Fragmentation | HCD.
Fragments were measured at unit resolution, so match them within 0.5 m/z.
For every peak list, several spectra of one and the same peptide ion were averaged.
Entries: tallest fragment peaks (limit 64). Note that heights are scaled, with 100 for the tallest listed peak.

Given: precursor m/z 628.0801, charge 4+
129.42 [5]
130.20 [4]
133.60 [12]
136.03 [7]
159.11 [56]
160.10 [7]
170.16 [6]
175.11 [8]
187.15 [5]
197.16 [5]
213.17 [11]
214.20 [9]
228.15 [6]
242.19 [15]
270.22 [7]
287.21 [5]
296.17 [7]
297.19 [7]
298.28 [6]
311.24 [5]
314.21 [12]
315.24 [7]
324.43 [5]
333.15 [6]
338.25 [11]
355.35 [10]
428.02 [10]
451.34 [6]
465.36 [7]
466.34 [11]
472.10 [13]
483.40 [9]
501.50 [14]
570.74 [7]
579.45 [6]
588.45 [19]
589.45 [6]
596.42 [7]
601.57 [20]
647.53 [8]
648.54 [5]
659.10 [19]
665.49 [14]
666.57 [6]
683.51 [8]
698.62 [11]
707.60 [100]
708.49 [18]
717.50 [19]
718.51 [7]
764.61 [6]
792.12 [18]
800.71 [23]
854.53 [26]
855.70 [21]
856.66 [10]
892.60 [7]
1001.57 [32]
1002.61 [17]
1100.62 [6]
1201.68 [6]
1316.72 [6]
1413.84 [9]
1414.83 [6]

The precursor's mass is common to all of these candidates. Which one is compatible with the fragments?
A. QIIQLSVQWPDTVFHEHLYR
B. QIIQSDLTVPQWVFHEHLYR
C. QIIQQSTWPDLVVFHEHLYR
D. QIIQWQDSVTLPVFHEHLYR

A. Compare the matched b and y ions: 24 for A, 20 for B, 17 for C and 15 for D.

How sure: 99%
Marked peaks:
| m/z | ion |
|---|---|
| 136.03 | imm. Y |
| 159.11 | imm. W |
| 175.11 | y1 |
| 242.19 | b2 |
| 338.25 | y2 |
| 355.35 | b3 |
| 428.02 | y6^2+ |
| 451.34 | y3 |
| 465.36 | b4-18 |
| 466.34 | b4-17 |
| 472.10 | y11^3+ |
| 483.40 | b4 |
| 501.50 | y7^2+ |
| 579.45 | b5-17 |
| 588.45 | y4 |
| 589.45 | y4 isotope |
| 596.42 | b5 |
| 601.57 | y9^2+ |
| 659.10 | y10^2+ |
| 665.49 | b6-18 |
| 666.57 | b6-18 isotope |
| 683.51 | b6 |
| 698.62 | y11-18^2+ |
| 707.60 | y11^2+ |
| 717.50 | y5 |
| 718.51 | y5 isotope |
| 764.61 | b7-18 |
| 800.71 | y12^2+ |
| 854.53 | y6 |
| 892.60 | b8-18 |
| 1001.57 | y7 |
| 1002.61 | y7 isotope |
| 1100.62 | y8 |
| 1201.68 | y9 |
| 1316.72 | y10 |
| 1413.84 | y11 |
| 1414.83 | y11 isotope |